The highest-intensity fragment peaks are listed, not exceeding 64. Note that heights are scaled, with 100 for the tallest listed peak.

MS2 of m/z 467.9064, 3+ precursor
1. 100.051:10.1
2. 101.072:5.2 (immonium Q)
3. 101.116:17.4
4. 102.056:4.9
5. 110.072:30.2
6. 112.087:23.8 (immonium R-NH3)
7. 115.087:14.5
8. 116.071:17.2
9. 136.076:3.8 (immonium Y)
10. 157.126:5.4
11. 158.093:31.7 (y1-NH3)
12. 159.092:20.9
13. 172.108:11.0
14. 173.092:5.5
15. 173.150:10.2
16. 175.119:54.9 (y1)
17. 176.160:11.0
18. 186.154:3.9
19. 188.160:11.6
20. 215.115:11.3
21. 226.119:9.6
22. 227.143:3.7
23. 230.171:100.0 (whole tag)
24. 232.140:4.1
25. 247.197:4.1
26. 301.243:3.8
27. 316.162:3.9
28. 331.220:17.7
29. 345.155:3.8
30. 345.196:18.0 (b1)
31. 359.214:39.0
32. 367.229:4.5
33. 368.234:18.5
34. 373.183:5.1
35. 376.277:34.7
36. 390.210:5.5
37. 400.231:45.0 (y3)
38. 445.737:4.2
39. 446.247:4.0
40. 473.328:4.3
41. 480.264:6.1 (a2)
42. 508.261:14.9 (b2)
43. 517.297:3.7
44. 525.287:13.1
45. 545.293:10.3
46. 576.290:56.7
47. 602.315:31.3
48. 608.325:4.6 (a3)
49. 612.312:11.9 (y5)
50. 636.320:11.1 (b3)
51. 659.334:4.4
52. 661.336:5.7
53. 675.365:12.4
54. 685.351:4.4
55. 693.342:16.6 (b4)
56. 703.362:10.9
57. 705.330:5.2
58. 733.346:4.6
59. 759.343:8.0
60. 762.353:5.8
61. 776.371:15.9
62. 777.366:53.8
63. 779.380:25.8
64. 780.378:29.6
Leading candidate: (tmt)-DYQGPPDPQR (near certain, 98%)
Formula: C58[13C]4H93N16[15N]O20; Calculated monoisotopic mass: 1400.6887 Da; Precursor mass error: +6.2 ppm; Share of listed intensity explained: 35%; Bonds covered: 7 of 9; Measured neutral mass: 1400.697 Da; Order taken from the database: P6-D7, P8-Q9

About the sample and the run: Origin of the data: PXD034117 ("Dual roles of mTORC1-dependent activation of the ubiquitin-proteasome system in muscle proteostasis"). This sample is of Mus musculus origin. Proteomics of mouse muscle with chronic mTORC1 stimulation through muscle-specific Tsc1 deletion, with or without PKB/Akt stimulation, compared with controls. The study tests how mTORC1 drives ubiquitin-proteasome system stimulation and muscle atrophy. Sample details: material: skeletal muscle. Peptides were produced with trypsin as the protease. Source instrument: Q Exactive HF.